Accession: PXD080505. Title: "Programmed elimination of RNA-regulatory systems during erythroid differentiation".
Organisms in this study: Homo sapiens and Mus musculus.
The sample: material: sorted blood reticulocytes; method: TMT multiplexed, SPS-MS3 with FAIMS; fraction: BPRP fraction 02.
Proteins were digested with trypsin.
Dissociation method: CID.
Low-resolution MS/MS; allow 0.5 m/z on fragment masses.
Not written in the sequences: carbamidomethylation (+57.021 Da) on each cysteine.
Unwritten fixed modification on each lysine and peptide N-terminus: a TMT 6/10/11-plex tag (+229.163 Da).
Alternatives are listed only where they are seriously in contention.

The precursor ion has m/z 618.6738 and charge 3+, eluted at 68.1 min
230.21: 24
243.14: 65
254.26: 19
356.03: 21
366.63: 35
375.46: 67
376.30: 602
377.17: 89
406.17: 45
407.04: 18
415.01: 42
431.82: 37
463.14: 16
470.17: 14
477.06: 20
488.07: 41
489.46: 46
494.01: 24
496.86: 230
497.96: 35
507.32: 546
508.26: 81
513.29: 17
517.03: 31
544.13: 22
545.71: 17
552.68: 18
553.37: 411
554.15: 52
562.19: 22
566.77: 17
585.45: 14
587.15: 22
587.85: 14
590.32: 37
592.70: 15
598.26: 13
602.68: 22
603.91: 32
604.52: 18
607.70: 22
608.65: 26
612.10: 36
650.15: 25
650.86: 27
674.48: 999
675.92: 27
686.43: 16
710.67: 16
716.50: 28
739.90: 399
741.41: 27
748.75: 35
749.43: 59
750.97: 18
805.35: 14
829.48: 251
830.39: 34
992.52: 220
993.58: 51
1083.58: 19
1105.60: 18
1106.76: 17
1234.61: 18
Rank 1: ENNELYLELMK - very high, 99%
Theoretical neutral mass: 1853.0010 Da; Backbone bonds with an ion: 7 of 10; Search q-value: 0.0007; Observed mass: 1853.000 Da; Order not fixed by the main ion series: E1-E4
Fragment ions:
230.21: 24 (?)
243.14: 65 (?)
254.26: 19 (?)
356.03: 21 (?)
366.63: 35 (?)
375.46: 67 (?)
376.30: 602 (y1)
377.17: 89 (y1 M+1)
406.17: 45 (?)
407.04: 18 (?)
415.01: 42 (?)
431.82: 37 (y5^2+)
463.14: 16 (?)
470.17: 14 (?)
477.06: 20 (?)
488.07: 41 (?)
489.46: 46 (?)
494.01: 24 (?)
496.86: 230 (b6^2+)
497.96: 35 (?)
507.32: 546 (y2)
508.26: 81 (y2 M+1)
513.29: 17 (?)
517.03: 31 (?)
544.13: 22 (?)
545.71: 17 (?)
552.68: 18 (?)
553.37: 411 (b7^2+)
554.15: 52 (?)
562.19: 22 (?)
566.77: 17 (?)
585.45: 14 (?)
587.15: 22 (?)
587.85: 14 (?)
590.32: 37 (?)
592.70: 15 (?)
598.26: 13 (?)
602.68: 22 (?)
603.91: 32 (?)
604.52: 18 (?)
607.70: 22 (?)
608.65: 26 (?)
612.10: 36 (?)
650.15: 25 (?)
650.86: 27 (?)
674.48: 999 (b9^2+)
675.92: 27 (?)
686.43: 16 (?)
710.67: 16 (?)
716.50: 28 (b4)
739.90: 399 (b10^2+)
741.41: 27 (?)
748.75: 35 (?)
749.43: 59 (y4)
750.97: 18 (?)
805.35: 14 (?)
829.48: 251 (b5)
830.39: 34 (b5 M+1)
992.52: 220 (b6)
993.58: 51 (b6 M+1)
1083.58: 19 (?)
1105.60: 18 (b7)
1106.76: 17 (?)
1234.61: 18 (b8)